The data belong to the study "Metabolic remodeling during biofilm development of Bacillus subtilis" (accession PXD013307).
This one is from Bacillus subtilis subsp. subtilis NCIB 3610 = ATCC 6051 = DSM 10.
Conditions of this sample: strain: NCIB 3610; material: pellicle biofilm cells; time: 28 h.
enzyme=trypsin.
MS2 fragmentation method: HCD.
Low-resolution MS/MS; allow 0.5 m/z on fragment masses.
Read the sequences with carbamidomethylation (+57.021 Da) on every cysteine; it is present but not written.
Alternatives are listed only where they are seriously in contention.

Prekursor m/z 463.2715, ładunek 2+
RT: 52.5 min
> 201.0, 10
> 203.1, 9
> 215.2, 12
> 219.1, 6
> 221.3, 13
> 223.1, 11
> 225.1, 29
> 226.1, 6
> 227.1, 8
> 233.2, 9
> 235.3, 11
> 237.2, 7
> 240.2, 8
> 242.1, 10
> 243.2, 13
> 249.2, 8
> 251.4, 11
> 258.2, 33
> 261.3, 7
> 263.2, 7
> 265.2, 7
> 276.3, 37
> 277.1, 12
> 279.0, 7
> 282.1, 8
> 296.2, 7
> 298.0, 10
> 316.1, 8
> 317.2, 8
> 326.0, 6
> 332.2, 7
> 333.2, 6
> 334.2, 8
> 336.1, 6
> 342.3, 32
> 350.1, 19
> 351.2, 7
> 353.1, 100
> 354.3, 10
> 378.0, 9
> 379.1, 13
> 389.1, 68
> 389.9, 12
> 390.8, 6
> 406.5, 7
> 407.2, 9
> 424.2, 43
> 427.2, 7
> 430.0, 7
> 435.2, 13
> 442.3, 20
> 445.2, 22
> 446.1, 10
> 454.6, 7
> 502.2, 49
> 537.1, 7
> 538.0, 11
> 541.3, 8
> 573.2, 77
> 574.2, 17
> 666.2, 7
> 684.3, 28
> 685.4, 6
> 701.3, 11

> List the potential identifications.
[-17.0265]-QLQALLEK
Est. probability: 99%

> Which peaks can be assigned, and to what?
276.3: y2, 389.1: y3, 502.2: y4, 573.2: y5, 701.3: y6, 225.1: b2, 353.1: b3, 424.2: b4, 684.3: y6-17, 336.1: b3-17, 354.3: b3 isotope, 389.9: y3 isotope, 574.2: y5 isotope, 685.4: y6-17 isotope

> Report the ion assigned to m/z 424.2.
m/z 424.2: b4, the first 4 residues (QLQA), charge 1+.

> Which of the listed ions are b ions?
b2, b3 and b4.